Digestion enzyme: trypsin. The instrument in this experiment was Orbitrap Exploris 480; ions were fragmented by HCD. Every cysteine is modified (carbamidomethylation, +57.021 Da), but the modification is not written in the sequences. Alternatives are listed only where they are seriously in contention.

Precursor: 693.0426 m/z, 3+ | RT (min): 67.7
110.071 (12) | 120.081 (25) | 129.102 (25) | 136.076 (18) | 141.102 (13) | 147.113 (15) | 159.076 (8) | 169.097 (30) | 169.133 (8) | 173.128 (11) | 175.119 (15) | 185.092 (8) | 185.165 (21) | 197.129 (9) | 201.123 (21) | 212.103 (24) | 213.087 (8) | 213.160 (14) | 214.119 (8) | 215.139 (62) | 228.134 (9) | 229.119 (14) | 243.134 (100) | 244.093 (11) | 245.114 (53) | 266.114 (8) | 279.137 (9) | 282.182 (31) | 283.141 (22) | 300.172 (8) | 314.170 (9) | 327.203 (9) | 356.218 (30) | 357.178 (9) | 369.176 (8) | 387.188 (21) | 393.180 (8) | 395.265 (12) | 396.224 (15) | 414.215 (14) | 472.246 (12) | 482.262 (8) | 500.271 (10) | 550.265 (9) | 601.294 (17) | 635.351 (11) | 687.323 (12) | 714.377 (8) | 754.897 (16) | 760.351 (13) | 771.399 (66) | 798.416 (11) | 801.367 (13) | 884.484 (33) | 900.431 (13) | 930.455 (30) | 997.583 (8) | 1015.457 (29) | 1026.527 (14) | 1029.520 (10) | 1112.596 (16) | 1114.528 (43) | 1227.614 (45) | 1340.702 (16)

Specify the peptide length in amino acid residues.
19 amino acid residues.

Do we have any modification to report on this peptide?
The answer is no.

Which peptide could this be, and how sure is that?
LELVNPAIIVDVNHANSMK
How sure: confident

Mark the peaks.
mz,ion
110.071,imm H
129.102,y1-H2O
147.113,y1
215.139,a2
243.134,b2
282.182,internal PAI
283.141,internal NPA
314.170,internal VDV
327.203,internal LVN
356.218,b3
395.265,internal PAII
396.224,internal NPAI
550.265,y5
687.323,y6
754.897,y14^2
801.367,y7
900.431,y8
1015.457,y9
1114.528,y10
1227.614,y11
1340.702,y12

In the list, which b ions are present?
b2 and b3.